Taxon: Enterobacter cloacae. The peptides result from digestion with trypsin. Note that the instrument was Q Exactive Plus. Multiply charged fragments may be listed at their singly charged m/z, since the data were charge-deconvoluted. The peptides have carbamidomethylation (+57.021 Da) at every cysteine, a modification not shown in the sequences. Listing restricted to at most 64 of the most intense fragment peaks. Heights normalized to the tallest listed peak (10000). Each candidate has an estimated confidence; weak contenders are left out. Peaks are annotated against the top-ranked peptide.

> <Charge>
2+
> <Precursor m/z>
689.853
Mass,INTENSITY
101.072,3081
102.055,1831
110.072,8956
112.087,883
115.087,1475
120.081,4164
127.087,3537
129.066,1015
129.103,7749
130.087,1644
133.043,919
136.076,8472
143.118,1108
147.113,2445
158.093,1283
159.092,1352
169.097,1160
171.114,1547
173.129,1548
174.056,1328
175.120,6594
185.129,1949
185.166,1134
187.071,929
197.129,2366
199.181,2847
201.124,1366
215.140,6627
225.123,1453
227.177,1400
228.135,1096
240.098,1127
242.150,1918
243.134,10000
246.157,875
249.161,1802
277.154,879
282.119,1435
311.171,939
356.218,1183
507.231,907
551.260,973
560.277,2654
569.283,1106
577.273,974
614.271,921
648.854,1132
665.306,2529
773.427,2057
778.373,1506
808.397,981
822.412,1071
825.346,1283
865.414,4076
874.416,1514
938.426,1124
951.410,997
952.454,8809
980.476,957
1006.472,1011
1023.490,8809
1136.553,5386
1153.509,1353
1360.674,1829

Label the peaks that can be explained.
175.120 -> y1 +R, 551.260 -> y5, 665.306 -> y6 +N, 778.373 -> y7 +L, 865.414 -> y8 +S, 952.454 -> y9 +S, 1023.490 -> y10 +A, 1136.553 -> y11 +I, 243.134 -> b2 +IE, 356.218 -> b3 +I, 158.093 -> y1-NH3, 1006.472 -> y10-NH3, 560.277 -> y11-NH3^2, 225.123 -> b2-H2O, 215.140 -> a2, 102.055 -> E immonium, 112.087 -> R-NH3 immonium

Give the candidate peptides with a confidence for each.
IEIASSLNSTGMR (firm)

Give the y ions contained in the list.
y1, y5, y6, y7, y8, y9, y10 and y11.

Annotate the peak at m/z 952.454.
m/z 952.454: y9, the last 9 residues (SSLNSTGMR), charge 1+.

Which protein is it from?
Phosphotransferase RcsD (rcsD, A0ABD0BS54), residues 280 to 292 (other genes whose proteins hold it: 1).